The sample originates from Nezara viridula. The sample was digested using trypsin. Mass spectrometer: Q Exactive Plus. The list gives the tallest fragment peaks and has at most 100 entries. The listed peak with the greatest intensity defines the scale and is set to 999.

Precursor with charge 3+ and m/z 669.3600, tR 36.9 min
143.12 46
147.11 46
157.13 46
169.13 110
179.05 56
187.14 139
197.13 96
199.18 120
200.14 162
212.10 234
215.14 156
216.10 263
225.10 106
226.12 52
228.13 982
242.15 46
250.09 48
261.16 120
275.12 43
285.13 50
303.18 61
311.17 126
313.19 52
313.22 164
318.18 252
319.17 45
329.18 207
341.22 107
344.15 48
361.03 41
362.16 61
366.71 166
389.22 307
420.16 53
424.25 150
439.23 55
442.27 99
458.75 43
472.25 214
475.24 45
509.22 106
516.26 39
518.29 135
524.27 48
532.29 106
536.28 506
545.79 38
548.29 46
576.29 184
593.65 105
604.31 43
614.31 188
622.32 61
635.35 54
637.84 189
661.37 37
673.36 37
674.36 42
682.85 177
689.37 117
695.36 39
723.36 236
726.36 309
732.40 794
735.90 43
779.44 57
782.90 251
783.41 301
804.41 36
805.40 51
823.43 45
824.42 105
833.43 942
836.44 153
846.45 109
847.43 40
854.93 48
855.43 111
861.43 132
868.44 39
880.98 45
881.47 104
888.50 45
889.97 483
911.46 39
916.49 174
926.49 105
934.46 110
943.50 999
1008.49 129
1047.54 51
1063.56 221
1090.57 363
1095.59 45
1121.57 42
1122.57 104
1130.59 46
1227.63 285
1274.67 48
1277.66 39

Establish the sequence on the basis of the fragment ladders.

Precursor: m/z 669.3600; charge: 3+; neutral mass: 2005.058 Da.

y ladder (C-terminus first), start = water + proton (19.018):
y1 147.11: +128.09 = K
y2 261.16: +114.05 = N
y3 318.18: +57.02 = G
y4 389.22: +71.04 = A
y5 536.28: +147.06 = F
y6 635.35: +99.07 = V
y7 732.40: +97.05 = P
y8 846.45: +114.05 = N
y9 943.50: +97.05 = P
y10 1090.57: +147.07 = F
y11 1227.63: +137.06 = H
Remainder from the last y ion to MH+: 778.44 = unidentified residues

b ladder, read from the N-terminal end, beginning with a proton (1.007):
b 228.13: +227.12 = maybe A + R, or L/I + N, or Q + V; order not shown
b 341.22: +113.09 = L/I
b 442.27: +101.05 = T
b 779.44: +337.17 = unidentified residues
b 916.49: +137.05 = H
b 1063.56: +147.07 = F
b 1274.67: +211.11 = maybe N + P; order not shown

What the steps support is <gap 227.12>LT<gap 337.17>HFPNPVFAGNK; they leave the rest open. I and L are not distinguished.

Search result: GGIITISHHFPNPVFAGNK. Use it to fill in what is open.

GGI weighs 227.127, for the gap of 227.12.
ISH weighs 337.175, for the gap of 337.17.
Whole peptide: calculated 2005.053 Da, measured 2005.058.

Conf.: confident, 99%
Peak assignments:
y1	147.11
int(PV-CO)	169.13
int(IT-CO)	187.14
int(PV)	197.13
a3	200.14
int(PN)	212.10
int(IT)	215.14
int(SH)	225.10
b3	228.13
y2	261.16
int(HH)	275.12
int(HF)	285.13
int(NPV)	311.17
a4	313.22
y3	318.18
b4	341.22
int(SHH-H2O)	344.15
int(SHH)	362.16
y7++	366.71
y4	389.22
b5-H2O	424.25
int(TISH)	439.23
b5	442.27
b9++	458.75
y9++	472.25
int(ISHH)	475.24
int(SHHF)	509.22
b10++	532.29
y5	536.28
y10++	545.79
y16+++	593.65
y11++	614.31
y6	635.35
b12++	637.84
y12++	682.85
y13++	726.36
y7	732.40
b14++	735.90
b8	779.44
y14++	782.90
y14++ isotope	783.41
y15-H2O++	824.42
y15++	833.43
b16-NH3++	836.44
y8	846.45
y16++	889.97
b9	916.49
y9	943.50
b10	1063.56
y10	1090.57
y11	1227.63
b12	1274.67